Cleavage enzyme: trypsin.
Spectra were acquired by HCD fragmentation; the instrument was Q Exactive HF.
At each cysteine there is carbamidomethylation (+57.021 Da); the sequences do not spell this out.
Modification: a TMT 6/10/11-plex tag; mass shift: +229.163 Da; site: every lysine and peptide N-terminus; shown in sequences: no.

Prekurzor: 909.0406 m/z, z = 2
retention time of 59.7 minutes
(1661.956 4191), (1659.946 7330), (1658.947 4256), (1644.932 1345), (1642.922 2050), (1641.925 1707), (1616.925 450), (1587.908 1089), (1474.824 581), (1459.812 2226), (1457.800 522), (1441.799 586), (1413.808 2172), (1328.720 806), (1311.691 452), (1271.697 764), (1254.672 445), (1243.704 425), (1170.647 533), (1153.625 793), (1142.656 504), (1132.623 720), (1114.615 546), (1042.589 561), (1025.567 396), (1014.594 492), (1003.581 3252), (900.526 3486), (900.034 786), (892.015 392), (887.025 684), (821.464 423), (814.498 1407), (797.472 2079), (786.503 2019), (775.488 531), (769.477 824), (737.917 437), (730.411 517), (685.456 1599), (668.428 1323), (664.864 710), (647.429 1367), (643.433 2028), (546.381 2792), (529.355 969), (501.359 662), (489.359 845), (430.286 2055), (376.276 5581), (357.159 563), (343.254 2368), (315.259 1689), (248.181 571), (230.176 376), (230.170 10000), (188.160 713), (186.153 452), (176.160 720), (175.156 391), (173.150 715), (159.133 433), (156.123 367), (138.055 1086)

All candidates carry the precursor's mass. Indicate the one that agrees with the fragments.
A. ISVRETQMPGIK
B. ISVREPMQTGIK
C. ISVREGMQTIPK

The answer is ISVREPMQTGIK, option B. Totals of matched b and y ions: 17 for A, 20 for B and 11 for C.

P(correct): 0.99
Peaks accounted for:
376.276  y1
489.359  y2
546.381  y3
647.429  y4
775.488  y5
1003.581  y7
1132.623  y8
1474.824  y11
737.917  y11(2+)
343.254  b1
430.286  b2
529.355  b3
685.456  b4
814.498  b5
1042.589  b7
1170.647  b8
1271.697  b9
1328.720  b10
664.864  b10(2+)
1441.799  b11
1114.615  y8-H2O
1457.800  y11-NH3
668.428  b4-NH3
797.472  b5-NH3
1025.567  b7-NH3
1153.625  b8-NH3
1254.672  b9-NH3
1311.691  b10-NH3
315.259  a1
501.359  a3
786.503  a5
1014.594  a7
1142.656  a8
1243.704  a9
1413.808  a11
900.034  prec-H2O(2+)
900.526  prec-NH3(2+)
357.159  internal-PMQ
230.170  whole tag